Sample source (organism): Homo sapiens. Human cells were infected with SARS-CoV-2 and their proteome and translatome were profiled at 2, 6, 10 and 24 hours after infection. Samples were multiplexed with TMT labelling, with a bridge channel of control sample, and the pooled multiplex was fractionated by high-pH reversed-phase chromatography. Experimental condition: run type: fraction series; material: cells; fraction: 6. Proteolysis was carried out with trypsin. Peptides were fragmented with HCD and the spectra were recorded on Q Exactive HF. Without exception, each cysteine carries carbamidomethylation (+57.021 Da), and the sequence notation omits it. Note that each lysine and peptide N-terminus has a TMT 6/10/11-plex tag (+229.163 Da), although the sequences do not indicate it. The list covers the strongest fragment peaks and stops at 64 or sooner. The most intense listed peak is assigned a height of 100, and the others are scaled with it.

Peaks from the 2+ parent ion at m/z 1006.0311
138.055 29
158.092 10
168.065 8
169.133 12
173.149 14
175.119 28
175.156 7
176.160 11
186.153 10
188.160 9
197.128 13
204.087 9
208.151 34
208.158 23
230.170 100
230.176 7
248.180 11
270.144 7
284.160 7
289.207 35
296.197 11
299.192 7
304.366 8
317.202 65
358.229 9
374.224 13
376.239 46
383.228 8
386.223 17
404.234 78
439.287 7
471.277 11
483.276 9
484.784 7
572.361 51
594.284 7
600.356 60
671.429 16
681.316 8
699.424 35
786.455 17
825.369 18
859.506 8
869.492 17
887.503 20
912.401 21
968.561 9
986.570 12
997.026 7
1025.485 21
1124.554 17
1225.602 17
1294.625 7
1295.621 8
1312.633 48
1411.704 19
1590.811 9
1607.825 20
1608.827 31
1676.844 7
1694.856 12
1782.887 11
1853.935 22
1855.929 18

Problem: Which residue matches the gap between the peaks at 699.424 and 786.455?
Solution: A difference of 87.031 is observed; it matches serine (S), residue mass 87.032.

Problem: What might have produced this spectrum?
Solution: SSPVVSTVLSGSSGSSSTR
Match confidence: high

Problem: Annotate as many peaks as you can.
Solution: 158.092 is y1-NH3+; 169.133 is PV-CO internal; 175.119 is y1+; 197.128 is PV internal; 230.170 is whole tag; 284.160 is SPV internal; 289.207 is a1+; 296.197 is PVV internal; 317.202 is b1+; 376.239 is a2+; 383.228 is SPVV internal; 386.223 is b2-H2O+; 404.234 is b2+; 483.276 is b3-H2O+; 572.361 is a4+; 594.284 is y6+; 600.356 is b4+; 671.429 is a5+; 681.316 is y7+; 699.424 is b5+; 786.455 is b6+; 825.369 is y9+; 859.506 is a7+; 869.492 is b7-H2O+; 887.503 is b7+; 912.401 is y10+; 968.561 is b8-H2O+; 986.570 is b8+; 997.026 is precursor-H2O++; 1025.485 is y11+; 1124.554 is y12+; 1225.602 is y13+; 1294.625 is y14-H2O+; 1295.621 is y14-H2O+ M+1; 1312.633 is y14+; 1411.704 is y15+; 1590.811 is y17-NH3+; 1607.825 is y17+; 1608.827 is y17+ M+1; 1676.844 is y18-H2O+; 1694.856 is y18+

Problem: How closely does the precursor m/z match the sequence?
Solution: Calculated m/z 1006.0289 implies an error of +2.2 ppm.